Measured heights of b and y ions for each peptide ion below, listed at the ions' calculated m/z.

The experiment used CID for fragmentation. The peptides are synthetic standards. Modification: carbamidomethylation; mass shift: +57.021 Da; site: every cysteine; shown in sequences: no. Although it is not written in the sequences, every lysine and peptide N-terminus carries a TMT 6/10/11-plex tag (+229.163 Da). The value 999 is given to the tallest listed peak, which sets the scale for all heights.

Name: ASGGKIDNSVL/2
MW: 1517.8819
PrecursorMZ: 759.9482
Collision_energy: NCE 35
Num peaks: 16
301.207 30 b1
388.239 20 b2
430.274 40 b5^2
445.261 10 b3
486.816 60 b6^2
502.282 130 b4
544.329 999 b7^2
601.351 120 b8^2
644.867 280 b9^2
694.401 340 b10^2
859.540 20 b5
1074.636 10 y8
1087.651 20 b7
1131.657 30 y9
1201.694 10 b8
1218.689 50 y10

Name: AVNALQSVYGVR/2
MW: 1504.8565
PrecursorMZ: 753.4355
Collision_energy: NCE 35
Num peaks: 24
274.187 145 y2
301.207 983 b1
331.209 129 y3
340.690 32 y6^2
400.276 660 b2
494.272 274 y4
514.319 886 b3
553.801 32 y10^2
585.356 999 b4
593.341 113 y5
603.336 32 y11^2
680.373 403 y6
698.440 774 b5
808.431 370 y7
826.498 467 b6
913.530 258 b7
921.515 338 y8
992.552 370 y9
1012.599 258 b8
1106.595 596 y10
1175.662 161 b9
1205.664 258 y11
1232.684 97 b10
1331.752 177 b11

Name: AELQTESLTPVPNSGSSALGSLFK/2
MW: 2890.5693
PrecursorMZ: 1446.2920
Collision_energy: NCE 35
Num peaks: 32
430.250 30 b2
523.344 40 y2
543.334 50 b3
636.428 30 y3
671.393 50 b4
723.460 20 y4
772.440 60 b5
780.482 100 y5
893.566 90 y6
901.483 190 b6
964.603 60 y7
988.515 140 b7
1051.635 70 y8
1101.599 180 b8
1138.667 30 y9
1175.129 10 y21^2
1195.688 40 y10
1202.647 420 b9
1282.720 140 y11
1299.699 10 b10
1396.763 30 y12
1398.768 340 b11
1493.816 999 y13
1495.821 40 b12
1592.885 30 y14
1609.864 20 b13
1689.937 829 y15
1790.985 330 y16
1840.949 10 b16
1904.069 60 y17
1927.981 10 b17
1991.101 130 y18

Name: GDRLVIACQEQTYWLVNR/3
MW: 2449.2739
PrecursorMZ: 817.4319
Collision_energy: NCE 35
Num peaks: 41
289.162 87 y2
385.740 87 b5^2
388.230 130 y3
402.219 174 b2
442.282 174 b6^2
476.256 87 y7^2
477.800 217 b7^2
501.314 261 y4
557.816 130 b8^2
558.320 130 b3
604.807 43 y9^2
621.845 391 b9^2
668.836 43 y10^2
671.404 130 b4
686.366 782 b10^2
687.394 652 y5
748.851 87 y11^2
750.396 956 b11^2
770.472 304 b5
784.370 825 y12^2
800.919 999 b12^2
840.912 87 y13^2
850.457 391 y6
882.451 695 b13^2
883.556 521 b6
890.446 130 y14^2
946.988 304 y15^2
951.505 304 y7
954.593 174 b7
975.491 521 b14^2
1025.039 130 y16^2
1032.033 174 b15^2
1079.563 304 y8
1081.567 348 b16^2
1082.552 130 y17^2
1114.624 87 b8
1138.588 348 b17^2
1208.606 130 y9
1242.683 87 b9
1336.664 87 y10
1496.695 43 y11